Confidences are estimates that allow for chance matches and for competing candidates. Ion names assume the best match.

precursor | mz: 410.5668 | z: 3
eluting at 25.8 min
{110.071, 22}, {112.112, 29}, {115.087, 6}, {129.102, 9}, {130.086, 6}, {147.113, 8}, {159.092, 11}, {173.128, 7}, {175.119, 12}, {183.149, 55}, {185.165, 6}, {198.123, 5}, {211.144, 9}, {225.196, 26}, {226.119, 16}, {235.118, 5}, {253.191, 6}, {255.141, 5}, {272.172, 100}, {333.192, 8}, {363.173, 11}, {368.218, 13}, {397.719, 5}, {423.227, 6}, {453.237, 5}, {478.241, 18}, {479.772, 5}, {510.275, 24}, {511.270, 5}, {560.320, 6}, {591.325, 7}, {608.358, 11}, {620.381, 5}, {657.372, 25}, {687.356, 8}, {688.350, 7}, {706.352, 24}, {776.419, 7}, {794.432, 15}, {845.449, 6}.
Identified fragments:
110.071	immonium H
129.102	y1-H2O
130.086	y1-NH3
147.113	y1
159.092	immonium W
183.149	a2
211.144	b2
333.192	y2
397.719	y6(2+)
453.237	y7-NH3(2+)
510.275	y8(2+)
511.270	internal-PNLW
560.320	y4
657.372	y5
687.356	internal-PQHPNL
794.432	y6
Candidates:
1. PIPQHPNLWK | confident
Formula: C59H88N16O13
Mass error: +5.6 ppm
Share of listed intensity explained: 39%
Cleavages seen: 6 of 9
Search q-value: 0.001
Specificity: one end was not made by the enzyme

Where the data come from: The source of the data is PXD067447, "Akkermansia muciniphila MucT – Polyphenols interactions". Taxonomy: Akkermansia muciniphila ATCC BAA-835. Sample conditions: strain: MucT (ATCC BAA-835); material: cells; medium: basal medium; treatment: vehicle control; time: 21 h. The sample was digested using trypsin. Instrument: Orbitrap Exploris 480 (fragmentation by HCD).